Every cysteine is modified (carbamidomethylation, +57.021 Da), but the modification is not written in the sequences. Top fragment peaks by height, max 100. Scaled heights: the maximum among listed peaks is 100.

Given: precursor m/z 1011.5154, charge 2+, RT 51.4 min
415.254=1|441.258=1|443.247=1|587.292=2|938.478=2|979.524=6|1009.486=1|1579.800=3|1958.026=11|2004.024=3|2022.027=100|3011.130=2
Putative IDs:
* TIEVIGGTELHDAVM[Oxidation]HGVK | uncertain, 60%
Observed mass: 2021.016 Da
Annotated peaks: y5 at 587.29 | y9 at 1009.49 | y15 at 1579.80 | b4 at 443.25 | b18 2+ at 938.48 | a4 at 415.25 | parent-CH4SO 2+ at 979.52 | parent at 2022.03

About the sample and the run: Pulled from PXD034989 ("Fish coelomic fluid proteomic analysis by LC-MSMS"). The enzyme used for digestion was trypsin. Measured on timsTOF Pro.